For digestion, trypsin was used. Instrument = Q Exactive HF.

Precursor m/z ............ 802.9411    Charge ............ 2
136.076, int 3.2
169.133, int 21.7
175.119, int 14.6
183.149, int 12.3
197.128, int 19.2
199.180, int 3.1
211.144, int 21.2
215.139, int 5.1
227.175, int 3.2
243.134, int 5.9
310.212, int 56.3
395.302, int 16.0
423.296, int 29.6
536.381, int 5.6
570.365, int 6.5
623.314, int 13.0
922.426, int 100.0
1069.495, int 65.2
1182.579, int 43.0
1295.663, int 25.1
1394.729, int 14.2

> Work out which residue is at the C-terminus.
R (arginine).

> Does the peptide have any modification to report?
Yes. What should be reported: deamidation on Q10.

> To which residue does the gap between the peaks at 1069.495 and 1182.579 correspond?
Between the peaks lies a gap of 113.084, matching leucine or isoleucine (L/I), for which the residue mass is 113.084.

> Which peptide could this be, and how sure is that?
LPVLLFPSDQ(+0.98)FATR - 95%

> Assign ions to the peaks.
922.426 y8 | 1069.495 y9 | 310.212 b3 | 1182.579 y10 | 423.296 b4 | 1295.663 y11 | 169.133 internal PV-CO | 211.144 b2 | 197.128 internal PV | 395.302 a4 | 175.119 y1 | 1394.729 y12 | 623.314 y5 | 183.149 a2 | 570.365 internal PVLLF | 536.381 b5 | 227.175 internal LL | 199.180 internal LL-CO

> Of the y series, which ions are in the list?
y1, y5, y8, y9, y10, y11 and y12.

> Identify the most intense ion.
The signal at m/z 922.426 is annotated y8: the last 8 residues (PSDQFATR), charge 1+.

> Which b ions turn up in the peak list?
b2, b3, b4 and b5.

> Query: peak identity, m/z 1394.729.
mz=1394.729; ion=y12; description=the last 12 residues (VLLFPSDQFATR), charge 1+